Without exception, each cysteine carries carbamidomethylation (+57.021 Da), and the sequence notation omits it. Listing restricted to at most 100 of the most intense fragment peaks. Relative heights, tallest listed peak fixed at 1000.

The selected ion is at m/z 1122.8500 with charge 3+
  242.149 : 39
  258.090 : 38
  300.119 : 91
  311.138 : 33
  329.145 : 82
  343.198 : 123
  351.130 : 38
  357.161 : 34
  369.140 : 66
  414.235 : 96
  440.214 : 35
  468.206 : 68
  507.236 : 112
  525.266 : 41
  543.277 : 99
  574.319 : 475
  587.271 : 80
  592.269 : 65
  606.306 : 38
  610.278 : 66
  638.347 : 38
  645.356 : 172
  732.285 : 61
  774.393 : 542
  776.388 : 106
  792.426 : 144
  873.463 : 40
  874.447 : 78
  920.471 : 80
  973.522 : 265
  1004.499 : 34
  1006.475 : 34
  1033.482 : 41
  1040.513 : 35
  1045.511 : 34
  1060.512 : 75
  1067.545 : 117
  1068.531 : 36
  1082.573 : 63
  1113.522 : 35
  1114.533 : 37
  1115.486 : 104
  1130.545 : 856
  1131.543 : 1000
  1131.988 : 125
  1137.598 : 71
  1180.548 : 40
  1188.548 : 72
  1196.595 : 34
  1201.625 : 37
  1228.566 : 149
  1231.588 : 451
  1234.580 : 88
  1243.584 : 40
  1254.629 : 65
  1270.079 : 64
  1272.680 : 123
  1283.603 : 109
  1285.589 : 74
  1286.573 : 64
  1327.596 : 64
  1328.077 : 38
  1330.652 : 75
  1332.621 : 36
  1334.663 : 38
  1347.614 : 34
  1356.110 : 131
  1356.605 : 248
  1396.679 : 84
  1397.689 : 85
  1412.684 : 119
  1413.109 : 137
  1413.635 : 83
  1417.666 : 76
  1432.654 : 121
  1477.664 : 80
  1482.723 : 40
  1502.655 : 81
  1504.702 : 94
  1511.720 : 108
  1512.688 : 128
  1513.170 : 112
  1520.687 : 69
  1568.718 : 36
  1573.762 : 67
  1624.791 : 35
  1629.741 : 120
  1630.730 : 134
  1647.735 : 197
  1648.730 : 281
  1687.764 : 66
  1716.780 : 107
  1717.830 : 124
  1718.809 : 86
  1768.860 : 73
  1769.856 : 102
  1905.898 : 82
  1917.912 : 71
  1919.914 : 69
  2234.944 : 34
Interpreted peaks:
574.319 y5
1356.605 y24(2+) M+1
645.356 y6
792.426 y7
1356.110 y24(2+)
1512.688 y27(2+)
343.198 b3
1067.545 y9
1283.603 y11
1511.720 y13
1769.856 y16 M+1
543.277 b5
414.235 b4
1905.898 y17
329.145 internal QAE
920.471 y8
1768.860 y16
1188.548 y21(2+)
1270.079 y22(2+)
1327.596 y23(2+)
525.266 b5-18
1033.482 b19-18(2+)
638.347 b6-18
1624.791 y14
1347.614 y24-17(2+)
1196.595 y10
Putative IDs: {"TLQAELGDYDPEEHGSIDLSEFQFAPTQTK": "fairly confident"}
Elemental formula: C148H220N36O54
Backbone bonds with an ion: 18 of 29
Protein: Band 4.1-like protein 2 (EPB41L2, O43491)
Position in protein: 340-369
Observed mass: 3365.528 Da

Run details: Species of origin: Homo sapiens. Conditions of this sample: strain: OVISE; material: cultured cells; genotype: ARID1A mutant with tet-inducible wild-type ARID1A; treatment: vehicle (DMSO); time: 96 h; medium: RPMI 1640 with 10% fetal calf serum. Fragmented by HCD.